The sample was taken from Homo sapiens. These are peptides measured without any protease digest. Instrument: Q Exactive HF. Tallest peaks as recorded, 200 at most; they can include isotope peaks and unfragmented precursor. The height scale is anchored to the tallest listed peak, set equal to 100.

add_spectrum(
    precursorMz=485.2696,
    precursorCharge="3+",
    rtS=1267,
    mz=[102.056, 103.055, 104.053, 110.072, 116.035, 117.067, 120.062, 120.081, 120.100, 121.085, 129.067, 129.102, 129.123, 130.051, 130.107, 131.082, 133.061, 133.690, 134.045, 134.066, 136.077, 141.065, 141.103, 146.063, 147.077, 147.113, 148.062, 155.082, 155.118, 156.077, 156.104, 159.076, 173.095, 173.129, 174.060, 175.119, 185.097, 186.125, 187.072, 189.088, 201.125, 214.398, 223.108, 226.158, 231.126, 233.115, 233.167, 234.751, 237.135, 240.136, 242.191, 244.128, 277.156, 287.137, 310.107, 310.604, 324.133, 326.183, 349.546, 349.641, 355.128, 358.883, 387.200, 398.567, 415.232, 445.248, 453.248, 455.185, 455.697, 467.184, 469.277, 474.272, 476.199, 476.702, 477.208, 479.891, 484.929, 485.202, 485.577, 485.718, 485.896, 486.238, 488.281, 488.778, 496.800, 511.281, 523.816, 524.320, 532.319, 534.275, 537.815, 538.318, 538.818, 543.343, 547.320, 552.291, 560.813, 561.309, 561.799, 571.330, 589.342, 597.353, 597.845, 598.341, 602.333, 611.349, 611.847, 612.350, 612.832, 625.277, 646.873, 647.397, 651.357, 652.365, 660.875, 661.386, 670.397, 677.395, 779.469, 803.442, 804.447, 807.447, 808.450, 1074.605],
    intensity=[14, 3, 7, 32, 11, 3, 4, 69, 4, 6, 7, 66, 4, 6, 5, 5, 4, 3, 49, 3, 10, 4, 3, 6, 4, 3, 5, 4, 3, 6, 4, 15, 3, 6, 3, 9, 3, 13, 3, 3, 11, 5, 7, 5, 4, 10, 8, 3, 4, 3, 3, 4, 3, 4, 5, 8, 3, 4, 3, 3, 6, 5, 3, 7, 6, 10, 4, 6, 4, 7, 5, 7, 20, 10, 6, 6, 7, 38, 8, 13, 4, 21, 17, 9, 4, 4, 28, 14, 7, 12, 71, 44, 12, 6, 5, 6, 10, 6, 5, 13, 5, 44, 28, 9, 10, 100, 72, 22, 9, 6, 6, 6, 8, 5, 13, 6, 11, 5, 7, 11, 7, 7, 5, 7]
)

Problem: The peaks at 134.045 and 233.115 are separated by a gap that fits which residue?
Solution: The gap equals 99.070 and corresponds to valine (V), which has a residue mass of 99.068.

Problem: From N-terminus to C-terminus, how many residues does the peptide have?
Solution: The peptide is 14 residues long.

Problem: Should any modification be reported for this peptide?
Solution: Modifications to report: none.

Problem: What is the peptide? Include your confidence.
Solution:
1. TGAGKHVPRAVFVD (secure)

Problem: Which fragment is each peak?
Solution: [(110.07, "Imm-H"), (116.04, "y1-H2O+"), (120.08, "Imm-F"), (121.09, "Imm-F iso1"), (129.07, "internal GA"), (131.08, "a2+"), (134.05, "y1+"), (141.07, "b2-H2O+"), (159.08, "b2+"), (186.13, "internal GK"), (233.12, "y2+"), (237.14, "internal HV"), (287.14, "b4+"), (326.18, "b7++"), (415.23, "b5+"), (488.28, "b10++"), (488.78, "b10++ iso1"), (511.28, "y9-H2O++"), (534.28, "b6-H2O+"), (537.82, "b11++"), (538.32, "b11++ iso1"), (538.82, "b11++ iso2"), (552.29, "b6+"), (602.33, "b12-H2O++"), (611.35, "b12++"), (611.85, "b12++ iso1"), (612.35, "b12++ iso2"), (651.36, "b7+"), (652.37, "b7+ iso1"), (660.88, "b13++"), (803.44, "y7+"), (804.45, "y7+ iso1"), (1074.61, "b11+")]

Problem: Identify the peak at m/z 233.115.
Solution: m/z 233.115 = y2+; the last 2 residues (VD), charge 1+.

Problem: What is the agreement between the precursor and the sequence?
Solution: The theoretical m/z is 485.2685, which gives an error of +2.2 ppm.